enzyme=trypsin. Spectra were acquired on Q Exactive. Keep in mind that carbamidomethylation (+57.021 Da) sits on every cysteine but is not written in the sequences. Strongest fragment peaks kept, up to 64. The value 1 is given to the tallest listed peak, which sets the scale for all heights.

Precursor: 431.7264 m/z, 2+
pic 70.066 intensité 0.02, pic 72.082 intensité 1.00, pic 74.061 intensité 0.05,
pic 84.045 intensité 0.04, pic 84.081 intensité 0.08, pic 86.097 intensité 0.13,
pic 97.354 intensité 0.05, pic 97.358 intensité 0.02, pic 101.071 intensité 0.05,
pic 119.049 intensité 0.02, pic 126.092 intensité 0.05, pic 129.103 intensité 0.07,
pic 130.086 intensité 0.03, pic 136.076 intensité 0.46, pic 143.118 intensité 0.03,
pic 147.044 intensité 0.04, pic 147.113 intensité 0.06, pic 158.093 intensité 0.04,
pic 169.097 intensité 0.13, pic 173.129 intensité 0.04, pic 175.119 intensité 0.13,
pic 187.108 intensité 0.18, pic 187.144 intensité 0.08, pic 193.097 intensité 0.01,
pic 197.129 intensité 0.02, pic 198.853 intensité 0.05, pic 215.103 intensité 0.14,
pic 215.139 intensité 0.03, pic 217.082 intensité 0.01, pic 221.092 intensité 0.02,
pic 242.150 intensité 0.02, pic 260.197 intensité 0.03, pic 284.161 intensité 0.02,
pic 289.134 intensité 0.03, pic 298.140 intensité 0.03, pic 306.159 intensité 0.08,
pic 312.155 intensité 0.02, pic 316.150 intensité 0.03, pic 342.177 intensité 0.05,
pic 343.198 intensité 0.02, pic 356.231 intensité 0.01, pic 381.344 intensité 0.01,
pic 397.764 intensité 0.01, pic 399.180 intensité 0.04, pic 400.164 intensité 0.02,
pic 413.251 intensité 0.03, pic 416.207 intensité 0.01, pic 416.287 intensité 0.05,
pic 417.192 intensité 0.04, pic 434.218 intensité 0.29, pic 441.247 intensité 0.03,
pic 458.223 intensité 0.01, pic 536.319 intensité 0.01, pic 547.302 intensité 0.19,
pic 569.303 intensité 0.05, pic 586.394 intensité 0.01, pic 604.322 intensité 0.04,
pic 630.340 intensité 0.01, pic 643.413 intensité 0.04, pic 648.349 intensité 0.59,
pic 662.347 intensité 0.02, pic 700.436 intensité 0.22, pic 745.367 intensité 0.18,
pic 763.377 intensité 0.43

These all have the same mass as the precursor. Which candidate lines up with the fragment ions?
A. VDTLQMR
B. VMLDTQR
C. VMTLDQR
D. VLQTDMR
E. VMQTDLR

Answer: A, VDTLQMR. Matched b and y fragment ions: 8 for A, 2 for B, 2 for C, 3 for D and 2 for E.

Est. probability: 0.99
Ions assigned: 175.119: y1, 306.159: y2, 434.218: y3, 547.302: y4, 648.349: y5, 763.377: y6, 215.103: b2, 316.150: b3, 158.093: y1-NH3, 289.134: y2-NH3, 416.207: y3-H2O, 417.192: y3-NH3, 630.340: y5-H2O, 745.367: y6-H2O, 298.140: b3-H2O, 187.108: a2, 187.144: int. TL-CO, 197.129: int. TL-H2O, 215.139: int. TL, 217.082: int. DT, 242.150: int. LQ, 343.198: int. TLQ, 458.223: int. DTLQ, 72.082: immonium V, 74.061: immonium T, 84.045: immonium Q-NH3, 86.097: immonium L/I, 101.071: immonium Q